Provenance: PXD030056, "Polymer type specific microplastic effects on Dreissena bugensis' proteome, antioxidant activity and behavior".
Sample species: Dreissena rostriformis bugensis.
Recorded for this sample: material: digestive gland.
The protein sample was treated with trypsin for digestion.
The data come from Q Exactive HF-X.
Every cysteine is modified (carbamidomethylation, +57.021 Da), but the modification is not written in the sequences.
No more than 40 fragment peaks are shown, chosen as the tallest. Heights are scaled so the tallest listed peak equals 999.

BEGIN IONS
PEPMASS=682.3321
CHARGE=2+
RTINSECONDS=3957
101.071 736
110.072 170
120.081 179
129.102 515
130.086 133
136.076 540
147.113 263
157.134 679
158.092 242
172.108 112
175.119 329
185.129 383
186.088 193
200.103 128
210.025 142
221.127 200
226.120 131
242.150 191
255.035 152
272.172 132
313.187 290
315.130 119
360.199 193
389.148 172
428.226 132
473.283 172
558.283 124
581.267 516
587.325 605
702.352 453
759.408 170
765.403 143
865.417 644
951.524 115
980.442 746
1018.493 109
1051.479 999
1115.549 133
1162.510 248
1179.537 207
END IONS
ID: ALQADYDNLNAR
Chance of being right: 99%
Modified residues: none
Precursor mass error: -2.3 ppm
Bond coverage: 9 of 11
Measured neutral mass: 1362.650 Da
Peptide ends: one end was not made by the enzyme
Order not fixed by the main ion series: A1-L2, N10-A11
Interpreted peaks: 175.12 -> y1, 360.20 -> y3, 473.28 -> y4, 587.33 -> y5, 702.35 -> y6, 865.42 -> y7, 980.44 -> y8, 1051.48 -> y9, 1179.54 -> y10, 185.13 -> b2, 313.19 -> b3, 158.09 -> y1-NH3, 1162.51 -> y10-NH3, 581.27 -> y10-H2O 2+, 157.13 -> a2, 172.11 -> int. QA-CO, 186.09 -> int. NA, 200.10 -> int. QA, 242.15 -> int. LQ, 315.13 -> int. QAD, 101.07 -> imm(Q), 136.08 -> imm(Y)